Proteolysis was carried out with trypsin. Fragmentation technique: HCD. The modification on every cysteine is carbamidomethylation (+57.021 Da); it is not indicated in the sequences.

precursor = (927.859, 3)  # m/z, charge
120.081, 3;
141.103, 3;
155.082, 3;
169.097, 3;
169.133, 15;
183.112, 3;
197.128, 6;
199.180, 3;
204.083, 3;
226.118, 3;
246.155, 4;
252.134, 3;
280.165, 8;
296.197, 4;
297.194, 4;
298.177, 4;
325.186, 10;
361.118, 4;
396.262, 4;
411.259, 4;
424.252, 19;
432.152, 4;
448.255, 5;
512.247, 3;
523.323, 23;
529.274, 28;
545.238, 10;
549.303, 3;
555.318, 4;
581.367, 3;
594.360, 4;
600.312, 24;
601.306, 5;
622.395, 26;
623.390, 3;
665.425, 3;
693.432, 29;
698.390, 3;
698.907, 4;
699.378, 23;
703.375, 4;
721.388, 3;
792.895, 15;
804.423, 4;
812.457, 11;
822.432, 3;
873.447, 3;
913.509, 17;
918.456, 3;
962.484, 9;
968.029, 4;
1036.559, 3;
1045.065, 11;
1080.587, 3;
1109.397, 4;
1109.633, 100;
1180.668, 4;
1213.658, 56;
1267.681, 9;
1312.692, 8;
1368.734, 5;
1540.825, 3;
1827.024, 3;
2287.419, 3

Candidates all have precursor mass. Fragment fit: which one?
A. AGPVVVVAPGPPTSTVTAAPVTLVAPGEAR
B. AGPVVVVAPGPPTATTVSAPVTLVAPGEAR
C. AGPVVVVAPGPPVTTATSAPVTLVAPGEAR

C: AGPVVVVAPGPPVTTATSAPVTLVAPGEAR.

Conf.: secure, 99%
Identified fragments:
y11	1109.63
b8	693.43
y5	529.27
b7	622.40
y6	600.31
b6	523.32
y7	699.38
b5	424.25
y9	913.51
internal-PV-CO	169.13
y22++	1045.07
y8	812.46
b4	325.19
y13	1267.68
internal-PVT-H2O	280.17
internal-PV	197.13
y14	1368.73
y9-H2O++	448.26
y11++	555.32
y20++	968.03
internal-PVV	296.20
a5	396.26
y2	246.16
a4	297.19
internal-PVTL	411.26
internal-PVT	298.18
y12	1180.67
y16	1540.83
b3	226.12
internal-AP	169.10
y23++	1080.59
y22-NH3++	1036.56
internal-GP	155.08
y5-NH3	512.25
internal-PGP	252.13
internal-AP-CO	141.10
internal-PGPPVT	549.30
internal-PVTLVA	581.37